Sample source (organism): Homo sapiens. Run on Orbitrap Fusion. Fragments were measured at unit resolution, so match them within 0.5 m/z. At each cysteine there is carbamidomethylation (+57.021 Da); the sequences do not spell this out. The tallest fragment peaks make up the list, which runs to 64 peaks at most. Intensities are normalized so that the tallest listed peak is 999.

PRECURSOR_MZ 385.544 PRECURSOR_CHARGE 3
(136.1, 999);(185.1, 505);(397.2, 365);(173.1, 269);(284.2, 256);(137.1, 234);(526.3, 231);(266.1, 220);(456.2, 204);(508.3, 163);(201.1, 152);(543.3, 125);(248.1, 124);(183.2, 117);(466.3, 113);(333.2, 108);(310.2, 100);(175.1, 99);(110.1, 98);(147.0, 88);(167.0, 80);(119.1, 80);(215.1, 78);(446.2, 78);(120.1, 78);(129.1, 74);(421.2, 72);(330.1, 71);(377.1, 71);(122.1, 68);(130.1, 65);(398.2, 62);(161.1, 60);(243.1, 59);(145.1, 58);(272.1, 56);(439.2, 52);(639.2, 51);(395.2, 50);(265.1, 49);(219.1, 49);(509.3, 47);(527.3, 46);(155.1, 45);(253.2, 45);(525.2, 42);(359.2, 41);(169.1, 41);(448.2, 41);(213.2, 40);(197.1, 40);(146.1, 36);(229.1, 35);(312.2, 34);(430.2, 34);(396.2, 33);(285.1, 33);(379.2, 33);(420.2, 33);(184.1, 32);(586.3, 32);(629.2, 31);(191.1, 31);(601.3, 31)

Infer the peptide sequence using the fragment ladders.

With m/z 385.544 and charge 3+, the precursor has a neutral mass of 1153.610 Da.

From the C-terminus, the y series, with water plus one proton (19.018) as its origin:
y 185.1: +166.1 = an open gap
y 284.2: +99.1 = V
y 397.2: +113.0 = L/I
y 526.3: +129.1 = E
Step from the final y ion to the whole peptide (MH+): 628.3 = an open gap

The b ladder begins at 1.007 (a proton) and is read from the N-terminus:
b2 266.1: +265.1 = maybe H + K/Q; order not shown
b3 395.2: +129.1 = E
b4 466.3: +71.1 = A
b5 629.2: +162.9 = Y

Combined: [265.1 Da]EAYELV[166.1 Da]. These steps give only the mass of each gap. Mass does not tell L from I, so L stands for either.

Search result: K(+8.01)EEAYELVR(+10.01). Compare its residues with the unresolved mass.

265.1 Da is K(+8.01)E, whose residues add up to 265.152.
166.1 Da is R(+10.01), whose residues add up to 166.109.
Total: 1153.610 Da calculated, 1153.610 Da from the precursor.

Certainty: very strong
Assignments: 136.1 Imm-Y, 185.1 y1, 397.2 y3, 284.2 y2, 526.3 y4, 266.1 b2, 508.3 y4-H2O, 248.1 b2-H2O, 466.3 b4, 167.0 y1-H2O, 377.1 b3-H2O, 398.2 y3 13C, 395.2 b3, 509.3 y4-H2O 13C, 527.3 y4 13C, 629.2 b5